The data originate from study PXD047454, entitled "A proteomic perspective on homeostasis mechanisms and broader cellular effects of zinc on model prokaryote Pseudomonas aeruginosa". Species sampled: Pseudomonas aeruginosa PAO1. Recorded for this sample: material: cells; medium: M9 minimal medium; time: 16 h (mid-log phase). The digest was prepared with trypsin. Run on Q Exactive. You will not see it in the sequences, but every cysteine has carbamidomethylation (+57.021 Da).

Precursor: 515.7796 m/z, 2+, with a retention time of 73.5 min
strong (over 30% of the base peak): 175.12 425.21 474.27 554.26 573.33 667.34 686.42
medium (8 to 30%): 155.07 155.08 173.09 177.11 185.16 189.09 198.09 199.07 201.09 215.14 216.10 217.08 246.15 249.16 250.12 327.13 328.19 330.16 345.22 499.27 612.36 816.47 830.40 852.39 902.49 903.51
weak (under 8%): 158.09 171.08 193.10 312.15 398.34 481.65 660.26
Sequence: GASELVEVAR (99%)
Modifications: none | Chemical formula: C43H75N13O16 | Explained intensity: 53% | From protein: Sensor histidine kinase GtrS (gtrS, Q9HZ47) | Protein's organism: Pseudomonas aeruginosa | Measured neutral mass: 1029.545 Da
Fragment matches: 158.09: y1-NH3, 175.12: y1, 189.09: internal-SE-CO, 198.09: b3-H2O, 199.07: internal-SE-H2O, 216.10: b3, 217.08: internal-SE, 246.15: y2, 312.15: internal-SEL-H2O, 327.13: b4-H2O, 330.16: internal-SEL, 345.22: y3, 474.27: y4, 573.33: y5, 686.42: y6, 902.49: y8